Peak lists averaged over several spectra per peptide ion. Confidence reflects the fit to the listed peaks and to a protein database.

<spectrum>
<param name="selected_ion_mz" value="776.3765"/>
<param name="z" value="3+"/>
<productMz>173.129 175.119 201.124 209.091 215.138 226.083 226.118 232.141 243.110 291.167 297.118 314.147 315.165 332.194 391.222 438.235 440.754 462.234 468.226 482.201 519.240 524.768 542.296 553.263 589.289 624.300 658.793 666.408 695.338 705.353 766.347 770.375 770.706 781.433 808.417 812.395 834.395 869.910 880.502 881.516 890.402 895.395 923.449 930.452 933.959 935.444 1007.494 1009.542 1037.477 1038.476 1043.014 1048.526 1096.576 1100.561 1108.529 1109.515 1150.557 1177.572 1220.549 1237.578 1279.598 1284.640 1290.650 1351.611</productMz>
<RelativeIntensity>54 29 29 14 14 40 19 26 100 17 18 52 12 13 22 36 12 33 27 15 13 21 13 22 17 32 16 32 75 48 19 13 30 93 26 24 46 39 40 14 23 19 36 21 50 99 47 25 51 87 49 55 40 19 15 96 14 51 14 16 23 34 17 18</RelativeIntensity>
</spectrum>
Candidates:
* NQAFKNGEF[+0.9840]IEITEKDTEGR | 0.99
Modified residues: deamidation on F9
Share of listed intensity explained: 47%
Cleavages seen: 13 of 19
From protein: Alkyl hydroperoxide reductase C (ahpC, P0AE08)
Order not shown by the fragments: N1-Q2, N6-F9, K15-D16, T17-E18
Fragment assignments: 175.12 y1; 232.14 y2; 462.23 y4; 705.35 y6; 834.40 y7; 935.44 y8; 468.23 y8++; 1048.53 y9; 524.77 y9++; 1177.57 y10; 1290.65 y11; 869.91 y15++; 933.96 y16++; 1007.49 y17++; 1043.01 y18++; 243.11 b2; 314.15 b3; 1037.48 b9; 519.24 b9++; 1150.56 b10; 1279.60 b11; 226.08 b2-NH3; 297.12 b3-NH3; 770.38 parent-H2O+++; 770.71 parent-NH3+++; 215.14 int(IT)

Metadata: Taxonomy: Escherichia coli. MS/MS fragmentation: HCD.